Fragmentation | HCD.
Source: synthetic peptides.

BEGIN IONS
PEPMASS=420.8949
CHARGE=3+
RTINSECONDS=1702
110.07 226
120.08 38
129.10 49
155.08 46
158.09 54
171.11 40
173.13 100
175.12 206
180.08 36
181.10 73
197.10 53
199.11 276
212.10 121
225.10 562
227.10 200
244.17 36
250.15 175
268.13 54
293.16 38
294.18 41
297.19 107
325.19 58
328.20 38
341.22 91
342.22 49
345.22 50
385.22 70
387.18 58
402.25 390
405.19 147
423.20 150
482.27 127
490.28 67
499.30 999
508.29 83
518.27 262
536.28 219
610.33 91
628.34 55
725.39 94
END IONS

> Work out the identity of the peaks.
immonium H	110.07
internal PG	155.08
y1-NH3	158.09
internal GL	171.11
y1	175.12
internal PT-H2O	181.10
a2	197.10
internal PT	199.11
b4++	212.10
b2	225.10
internal PE	227.10
y5++	250.15
internal PGGL	325.19
y3-NH3	328.20
y3	345.22
y4-NH3	385.22
y4	402.25
b4-H2O	405.19
b4	423.20
y5-NH3	482.27
y5	499.30
a5	508.29
b5-H2O	518.27
b5	536.28
y6-H2O	610.33
y6	628.34
y7	725.39

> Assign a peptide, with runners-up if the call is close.
HSPTLPEPGGLR
Chance of being right: 99%

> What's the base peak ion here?
m/z 499.30 is due to y5, that is, the last 5 residues (PGGLR), charge 1+.